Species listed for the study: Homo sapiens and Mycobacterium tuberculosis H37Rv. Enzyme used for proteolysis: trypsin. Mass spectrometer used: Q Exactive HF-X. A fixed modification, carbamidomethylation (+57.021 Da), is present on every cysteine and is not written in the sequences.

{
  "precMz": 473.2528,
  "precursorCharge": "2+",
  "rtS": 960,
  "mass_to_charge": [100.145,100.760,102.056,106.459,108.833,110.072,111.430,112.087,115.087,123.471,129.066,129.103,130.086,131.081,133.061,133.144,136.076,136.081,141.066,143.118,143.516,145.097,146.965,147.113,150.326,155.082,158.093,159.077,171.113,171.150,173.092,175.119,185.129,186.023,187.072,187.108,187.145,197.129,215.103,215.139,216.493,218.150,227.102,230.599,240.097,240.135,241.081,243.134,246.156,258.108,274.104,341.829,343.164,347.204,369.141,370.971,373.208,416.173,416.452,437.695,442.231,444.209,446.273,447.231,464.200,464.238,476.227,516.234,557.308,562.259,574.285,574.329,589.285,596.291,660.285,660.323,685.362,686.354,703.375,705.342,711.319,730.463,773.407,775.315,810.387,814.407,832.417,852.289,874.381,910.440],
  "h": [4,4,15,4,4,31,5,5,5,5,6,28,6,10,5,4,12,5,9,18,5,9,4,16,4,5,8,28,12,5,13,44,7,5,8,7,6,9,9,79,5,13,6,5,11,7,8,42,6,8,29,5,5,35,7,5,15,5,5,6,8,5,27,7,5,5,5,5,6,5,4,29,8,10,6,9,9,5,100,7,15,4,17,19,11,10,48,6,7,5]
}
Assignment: LEEQVTAR
Chance of being right: 99%
Competing matches: none found
Modifications: none | Elemental formula: C39H68N12O15 | Monoisotopic mass: 944.4927 Da | Bonds covered: 7 of 7 | Source protein: 3-methyl-2-oxobutanoate dehydrogenase subunit alpha (bkdA, P9WIS3) | Position in protein: 310-317 | Stretches of unproven order: none
Fragment ions:
175.12  y1
246.16  y2
347.20  y3
446.27  y4
574.33  y5
703.38  y6
832.42  y7
243.13  b2
158.09  y1-17
557.31  y5-17
685.36  y6-18
686.35  y6-17
814.41  y7-18
215.14  a2
145.10  internal-TA-28
155.08  internal-TA-18
173.09  internal-TA
240.10  internal-EQ-18
258.11  internal-EQ
102.06  imm(E)
112.09  imm(R-17)